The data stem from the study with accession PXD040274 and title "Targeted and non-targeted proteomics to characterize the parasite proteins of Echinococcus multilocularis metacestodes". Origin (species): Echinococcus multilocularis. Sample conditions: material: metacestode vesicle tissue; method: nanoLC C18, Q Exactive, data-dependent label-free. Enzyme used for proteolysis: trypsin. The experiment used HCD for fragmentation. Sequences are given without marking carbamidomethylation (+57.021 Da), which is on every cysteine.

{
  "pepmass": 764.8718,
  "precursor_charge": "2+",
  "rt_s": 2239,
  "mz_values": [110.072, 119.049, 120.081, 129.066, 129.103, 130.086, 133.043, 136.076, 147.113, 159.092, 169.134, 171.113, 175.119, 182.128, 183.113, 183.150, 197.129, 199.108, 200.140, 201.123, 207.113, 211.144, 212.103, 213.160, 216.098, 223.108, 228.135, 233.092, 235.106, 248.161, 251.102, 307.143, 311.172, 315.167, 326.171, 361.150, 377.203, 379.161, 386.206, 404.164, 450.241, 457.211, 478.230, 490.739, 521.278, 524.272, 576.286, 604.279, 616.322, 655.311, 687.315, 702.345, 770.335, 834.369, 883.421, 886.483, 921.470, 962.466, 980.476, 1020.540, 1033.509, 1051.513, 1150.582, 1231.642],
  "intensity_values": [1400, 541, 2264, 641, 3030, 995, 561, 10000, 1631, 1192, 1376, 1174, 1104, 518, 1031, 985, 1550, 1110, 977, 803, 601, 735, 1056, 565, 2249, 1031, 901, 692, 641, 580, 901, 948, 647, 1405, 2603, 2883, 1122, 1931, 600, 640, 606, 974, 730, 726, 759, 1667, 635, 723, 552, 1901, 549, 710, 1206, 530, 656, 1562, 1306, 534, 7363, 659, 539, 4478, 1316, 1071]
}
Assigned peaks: y1 (147.11) | y3 (377.20) | y4 (524.27) | y5 (655.31) | y6 (770.34) | y7 (883.42) | y8 (980.48) | y8++ (490.74) | y9 (1051.51) | y10 (1150.58) | b2 (251.10) | b3 (379.16) | b4 (478.23) | y1-H2O (129.10) | y1-NH3 (130.09) | y8-H2O (962.47) | y9-H2O (1033.51) | b2-H2O (233.09) | b3-H2O (361.15) | a2 (223.11) | int. VA (171.11) | int. PL-CO (183.15) | int. QV-CO (200.14) | int. PL (211.14) | int. SQ (216.10) | int. QV (228.14) | int. SQV (315.17) | int. PLD (326.17) | int. SQVA (386.21) | int. PLDM (457.21) | int. PLDMF (604.28) | F immonium (120.08) | Y immonium (136.08)
Candidates, best first:
#1 YSQVAPLDMFTEK [0.99]
Modified residues: none; Formula: C69H105N15O22S; Theoretical neutral mass: 1527.7279 Da; Precursor mass error: +0.7 ppm; Bond coverage: 10 of 12; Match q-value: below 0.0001; Source protein: fumarate hydratase (EmuJ_000256500, A0A087W2H9); Taxon: Echinococcus multilocularis; Observed mass: 1527.729 Da
Probably co-isolated: VPTPNVSVVDLTCK [z=2] - b2 (197.13) | y2 (307.14) | y4 (521.28) | y8 (921.47) | y9 (1020.54) | y11 (1231.64)